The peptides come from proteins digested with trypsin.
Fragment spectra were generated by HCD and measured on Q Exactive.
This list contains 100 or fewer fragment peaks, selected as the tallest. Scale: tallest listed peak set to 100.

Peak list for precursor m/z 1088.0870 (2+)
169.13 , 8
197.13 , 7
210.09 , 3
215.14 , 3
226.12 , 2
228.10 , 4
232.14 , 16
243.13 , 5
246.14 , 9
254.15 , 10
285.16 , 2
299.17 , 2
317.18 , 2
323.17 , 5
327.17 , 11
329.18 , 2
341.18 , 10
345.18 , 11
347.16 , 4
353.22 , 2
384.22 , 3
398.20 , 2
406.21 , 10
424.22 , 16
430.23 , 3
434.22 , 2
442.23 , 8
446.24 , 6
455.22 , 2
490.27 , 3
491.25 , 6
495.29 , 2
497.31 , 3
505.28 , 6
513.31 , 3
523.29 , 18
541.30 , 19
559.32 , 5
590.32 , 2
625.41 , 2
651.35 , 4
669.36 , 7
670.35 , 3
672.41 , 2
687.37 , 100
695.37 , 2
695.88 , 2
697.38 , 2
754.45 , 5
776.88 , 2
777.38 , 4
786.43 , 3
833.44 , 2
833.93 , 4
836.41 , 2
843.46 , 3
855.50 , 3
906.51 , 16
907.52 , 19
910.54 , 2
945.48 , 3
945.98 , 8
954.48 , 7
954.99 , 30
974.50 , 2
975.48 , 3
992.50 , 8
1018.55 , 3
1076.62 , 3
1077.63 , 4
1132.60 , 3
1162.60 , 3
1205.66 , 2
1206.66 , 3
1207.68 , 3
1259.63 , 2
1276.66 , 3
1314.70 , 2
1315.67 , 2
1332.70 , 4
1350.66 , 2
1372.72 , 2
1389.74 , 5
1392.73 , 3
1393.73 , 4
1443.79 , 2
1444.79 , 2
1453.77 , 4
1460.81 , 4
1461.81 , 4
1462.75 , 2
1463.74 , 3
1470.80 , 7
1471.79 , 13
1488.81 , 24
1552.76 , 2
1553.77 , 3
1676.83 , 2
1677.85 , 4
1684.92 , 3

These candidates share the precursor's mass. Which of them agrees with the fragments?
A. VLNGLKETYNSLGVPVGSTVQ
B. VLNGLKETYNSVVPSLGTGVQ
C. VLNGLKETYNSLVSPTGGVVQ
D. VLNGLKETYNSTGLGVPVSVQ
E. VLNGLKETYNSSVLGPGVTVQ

Candidate A. Count of matched b and y ions: 19 for A, 8 for B, 10 for C, 8 for D and 8 for E.

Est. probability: 0.99
Interpreted peaks:
687.37 y7
1488.81 b14
541.30 int(PVGSTV)
1471.79 b14-NH3
345.18 int(VGST)
254.15 int(GVP)
341.18 int(PVGS)
246.14 y2
442.23 int(PVGST)
669.36 y7-H2O
1470.80 b14-H2O
491.25 y5
1389.74 b13
754.45 b7
1332.70 b12
1461.81 a14+i
1460.81 a14
1018.55 b9
384.22 b4
855.50 b8
1132.60 b10
843.46 y9
786.43 y8
497.31 b5
1684.92 b16
625.41 b6
434.22 y4
1372.72 b13-NH3
285.16 int(LNG)
695.37 b13^2
353.22 int(GVPV)
1315.67 b12-NH3
1314.70 b12-H2O
329.18 y3-H2O
590.32 y6